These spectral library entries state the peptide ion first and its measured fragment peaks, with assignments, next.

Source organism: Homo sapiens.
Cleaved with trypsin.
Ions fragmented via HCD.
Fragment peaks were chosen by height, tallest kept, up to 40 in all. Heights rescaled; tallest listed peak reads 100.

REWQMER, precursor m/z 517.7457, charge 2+
110.071:9
112.087:11 [immonium R-17]
115.086:6
116.071:10
129.102:14
136.075:9
157.108:10 [y1-18]
158.093:15 [y1-17]
175.119:84 [y1]
227.102:9
241.129:23
255.098:9
269.125:21 [b2-17]
286.150:13 [b2]
287.134:9 [y2-17]
299.061:15
418.175:7 [y3-17]
472.228:8 [b3]
472.288:39
488.223:6
509.230:100 [parent-17^2]
556.279:6
563.264:11 [y4]
572.293:7 [a4]
583.265:8 [b4-17]
600.288:32 [b4]
600.382:9
669.365:7
686.306:8
703.336:18 [a5]
714.298:10 [b5-17]
731.326:20 [b5]
749.339:31 [y5]
763.446:12
815.356:8
832.374:27 [a6]
843.347:15 [b6-17]
860.371:39 [b6]
878.383:39 [y6]
975.434:17
P(correct): 99%